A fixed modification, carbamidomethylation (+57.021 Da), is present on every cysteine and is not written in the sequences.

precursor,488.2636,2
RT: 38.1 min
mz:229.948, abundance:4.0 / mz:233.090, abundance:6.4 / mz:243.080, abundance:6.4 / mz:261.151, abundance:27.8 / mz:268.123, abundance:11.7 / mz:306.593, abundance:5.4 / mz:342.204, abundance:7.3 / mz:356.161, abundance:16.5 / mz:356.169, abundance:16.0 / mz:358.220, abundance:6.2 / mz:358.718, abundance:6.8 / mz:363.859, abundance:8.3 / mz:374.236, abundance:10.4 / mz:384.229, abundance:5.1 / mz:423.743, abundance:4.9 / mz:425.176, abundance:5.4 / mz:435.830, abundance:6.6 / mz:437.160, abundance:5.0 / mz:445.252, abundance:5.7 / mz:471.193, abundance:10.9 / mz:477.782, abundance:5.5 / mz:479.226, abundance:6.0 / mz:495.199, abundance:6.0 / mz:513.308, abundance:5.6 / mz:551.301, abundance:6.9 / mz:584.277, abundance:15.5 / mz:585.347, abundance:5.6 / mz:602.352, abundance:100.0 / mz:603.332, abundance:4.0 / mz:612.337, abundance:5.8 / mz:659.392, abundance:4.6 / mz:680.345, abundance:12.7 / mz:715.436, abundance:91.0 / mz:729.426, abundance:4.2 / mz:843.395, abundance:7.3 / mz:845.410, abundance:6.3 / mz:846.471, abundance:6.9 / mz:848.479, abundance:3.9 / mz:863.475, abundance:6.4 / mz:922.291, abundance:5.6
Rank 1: EMLDLIGGK (very strong, 99%)
Modifications: none; Molecular formula: C42H74N10O14S; Calculated monoisotopic mass: 974.5107 Da; Precursor mass error: +2.0 ppm; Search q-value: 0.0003; From protein: MarR-family transcriptional regulator (CCNA_01913, A0A0H3C8H9); Protein positions: 16-24; Protein's organism: Caulobacter vibrioides; Neutral mass: 974.513 Da; Residues the ladder does not order: D4-L5, G7-K9
Matched peaks: 243.080 -> b2-H2O | 261.151 -> y3 | 342.204 -> internal LDL | 356.161 -> b3-H2O | 358.220 -> y7 2+ | 374.236 -> y4 | 423.743 -> y8 2+ | 471.193 -> b4-H2O | 584.277 -> b5-H2O | 602.352 -> y6 | 715.436 -> y7 | 846.471 -> y8

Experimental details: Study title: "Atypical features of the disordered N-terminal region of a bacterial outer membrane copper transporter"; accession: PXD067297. The sample comes from Caulobacter vibrioides NA1000. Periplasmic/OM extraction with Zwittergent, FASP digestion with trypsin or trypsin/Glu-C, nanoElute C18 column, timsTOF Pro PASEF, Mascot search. Experimental condition: strain: NA1000; medium: PYE. The digest was prepared with trypsin. Measured on timsTOF Pro.